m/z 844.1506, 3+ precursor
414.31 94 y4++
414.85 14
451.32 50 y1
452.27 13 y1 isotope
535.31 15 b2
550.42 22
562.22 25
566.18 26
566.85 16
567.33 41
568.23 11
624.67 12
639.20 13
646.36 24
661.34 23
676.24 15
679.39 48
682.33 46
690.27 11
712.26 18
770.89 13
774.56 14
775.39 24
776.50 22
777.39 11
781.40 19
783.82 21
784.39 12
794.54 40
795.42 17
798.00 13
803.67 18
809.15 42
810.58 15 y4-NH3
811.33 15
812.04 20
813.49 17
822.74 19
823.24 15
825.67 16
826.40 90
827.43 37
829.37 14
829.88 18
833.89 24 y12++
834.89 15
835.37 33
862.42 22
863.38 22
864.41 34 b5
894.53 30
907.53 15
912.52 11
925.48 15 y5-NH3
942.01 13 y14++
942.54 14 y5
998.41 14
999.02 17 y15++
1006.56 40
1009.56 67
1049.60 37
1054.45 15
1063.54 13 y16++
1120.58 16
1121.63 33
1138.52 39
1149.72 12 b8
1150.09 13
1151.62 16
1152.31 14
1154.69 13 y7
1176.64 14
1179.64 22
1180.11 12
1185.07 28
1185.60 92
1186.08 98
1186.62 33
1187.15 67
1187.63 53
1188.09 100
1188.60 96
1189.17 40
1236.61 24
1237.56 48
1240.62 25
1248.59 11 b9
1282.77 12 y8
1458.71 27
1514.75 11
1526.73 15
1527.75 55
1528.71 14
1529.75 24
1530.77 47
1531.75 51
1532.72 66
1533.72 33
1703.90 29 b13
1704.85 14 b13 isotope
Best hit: [+304.2071]-TELTDLTAVQLVDGYRK[+304.2071]
Confidence: 0.90
Mods: a TMTpro tag on the N-terminus and a TMTpro tag on K17
Elemental formula: C100[13C]14H190N24[15N]4O35
Theoretical neutral mass: 2529.4299 Da
Precursor mass error: +0.0 ppm
Intensity explained: 14%
Bond coverage: 10 of 16
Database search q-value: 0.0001

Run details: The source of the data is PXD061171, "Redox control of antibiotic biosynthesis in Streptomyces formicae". Species: Streptomyces formicae. Experimental condition: material: whole-cell biomass; medium: SFM agar; time: 5 days growth. Proteins were cut into peptides with trypsin. Note that the data were acquired on Orbitrap Eclipse with CID fragmentation. Expect fragment mass errors of up to 0.5 m/z.